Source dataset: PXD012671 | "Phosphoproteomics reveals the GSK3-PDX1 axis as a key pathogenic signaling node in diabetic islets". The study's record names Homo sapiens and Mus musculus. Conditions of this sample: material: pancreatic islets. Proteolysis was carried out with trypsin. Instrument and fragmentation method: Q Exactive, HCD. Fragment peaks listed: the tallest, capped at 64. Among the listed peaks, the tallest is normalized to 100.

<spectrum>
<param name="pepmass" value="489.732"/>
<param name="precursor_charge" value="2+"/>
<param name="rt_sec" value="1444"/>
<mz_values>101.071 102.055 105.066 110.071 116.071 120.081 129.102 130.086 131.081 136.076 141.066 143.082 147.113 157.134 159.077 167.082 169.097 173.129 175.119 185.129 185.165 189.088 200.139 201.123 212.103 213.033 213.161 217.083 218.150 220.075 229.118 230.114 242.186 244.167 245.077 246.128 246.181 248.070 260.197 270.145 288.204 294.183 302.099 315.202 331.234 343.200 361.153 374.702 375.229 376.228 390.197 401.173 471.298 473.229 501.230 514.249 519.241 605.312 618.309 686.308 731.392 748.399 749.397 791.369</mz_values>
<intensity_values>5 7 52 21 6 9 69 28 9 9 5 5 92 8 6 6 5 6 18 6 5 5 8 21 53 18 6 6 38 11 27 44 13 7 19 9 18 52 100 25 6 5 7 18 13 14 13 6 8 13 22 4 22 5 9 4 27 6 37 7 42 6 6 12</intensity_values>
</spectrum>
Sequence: SC[+57.0215]LVEGDAK
Match probability: 99%
Could also be: -
Modified residues: carbamidomethylation on C2 | Molecular formula: C39H67N11O16S | Intensity explained: 41% | Bond coverage: 6 of 8 | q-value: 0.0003 | Order not shown by the fragments: S1-C2, G6-D7
Fragment matches:
102.055 immonium E
129.102 y_1-H2O
130.086 y_1-NH3
147.113 y_1
200.139 y_2-H2O
201.123 y_2-NH3
218.150 y_2
220.075 a_2
248.070 b_2
302.099 int. EGD
361.153 b_3
390.197 y_4
501.230 y_5-H2O
519.241 y_5
618.309 y_6
731.392 y_7